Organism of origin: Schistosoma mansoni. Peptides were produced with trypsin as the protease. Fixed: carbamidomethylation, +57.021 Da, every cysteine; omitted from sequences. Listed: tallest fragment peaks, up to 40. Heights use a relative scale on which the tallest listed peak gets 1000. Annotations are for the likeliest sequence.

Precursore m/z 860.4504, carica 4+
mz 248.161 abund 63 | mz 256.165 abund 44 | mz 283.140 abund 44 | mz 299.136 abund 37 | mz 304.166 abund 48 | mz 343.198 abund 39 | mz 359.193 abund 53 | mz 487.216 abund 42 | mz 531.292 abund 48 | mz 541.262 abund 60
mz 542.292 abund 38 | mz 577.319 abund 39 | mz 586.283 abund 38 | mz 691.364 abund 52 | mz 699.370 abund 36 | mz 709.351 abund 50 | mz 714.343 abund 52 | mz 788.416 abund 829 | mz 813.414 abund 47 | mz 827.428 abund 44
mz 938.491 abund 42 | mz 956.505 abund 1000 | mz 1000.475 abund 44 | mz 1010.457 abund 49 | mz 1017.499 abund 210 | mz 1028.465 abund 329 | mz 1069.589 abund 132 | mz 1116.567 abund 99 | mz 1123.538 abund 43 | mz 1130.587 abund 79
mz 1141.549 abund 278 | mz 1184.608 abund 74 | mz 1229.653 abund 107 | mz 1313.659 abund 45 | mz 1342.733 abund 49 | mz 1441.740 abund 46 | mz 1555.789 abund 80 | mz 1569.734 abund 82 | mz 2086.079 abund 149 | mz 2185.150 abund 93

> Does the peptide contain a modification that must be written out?
No, none.

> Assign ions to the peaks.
{"y2": 248.161, "y5": 577.319, "y6": 691.364, "y7": 788.416, "y9": 956.505, "y10": 1069.589, "y11": 1184.608, "y12": 1313.659, "y14": 1555.789, "y19": 2086.079, "y20": 2185.150, "b3": 256.165, "b4": 343.198, "b6": 542.292, "b11": 1028.465, "b12": 1141.549, "y3-H2O": 359.193, "y9-H2O": 938.491, "b11-H2O": 1010.457, "b12-H2O": 1123.538, "a11": 1000.475, "APN internal": 283.140, "PNS internal": 299.136, "VGF internal": 304.166, "NKED internal": 487.216, "PNSLE internal": 541.262}

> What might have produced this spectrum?
AAISAQGEDGQLLVGFVQVNKEDLPAPNSLETK
Chance of being right: 99%
Other contenders: none found